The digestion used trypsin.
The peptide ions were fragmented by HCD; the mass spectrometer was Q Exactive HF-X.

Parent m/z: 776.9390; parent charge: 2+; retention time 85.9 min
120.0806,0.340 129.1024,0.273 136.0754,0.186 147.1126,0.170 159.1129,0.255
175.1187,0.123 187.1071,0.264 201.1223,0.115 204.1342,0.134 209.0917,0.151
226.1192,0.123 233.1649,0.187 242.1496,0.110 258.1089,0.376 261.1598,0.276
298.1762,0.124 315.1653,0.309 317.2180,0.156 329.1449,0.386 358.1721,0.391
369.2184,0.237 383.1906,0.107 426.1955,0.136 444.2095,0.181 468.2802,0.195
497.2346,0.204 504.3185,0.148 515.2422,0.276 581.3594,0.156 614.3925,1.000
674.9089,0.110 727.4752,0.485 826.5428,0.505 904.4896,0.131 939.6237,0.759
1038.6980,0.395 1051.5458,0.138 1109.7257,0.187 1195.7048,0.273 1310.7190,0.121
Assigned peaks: y1 (147.1126) | y2 (204.1342) | y3 (317.2180) | y12 (1195.7048) | y13 (1310.7190) | b3 (358.1721) | y1-H2O (129.1024) | y2-NH3 (187.1071) | b2-NH3 (226.1192)
Call: NKDPINEAVAALLGK
P(correct): 0.90
Competing matches: none
PTMs: none
Formula: C68H117N19O22
Calculated monoisotopic mass: 1551.8621 Da
Explained intensity: 19%
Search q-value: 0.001
Neutral mass: 1551.863 Da
Residues whose order the peaks leave open: N1-K2, P4-L12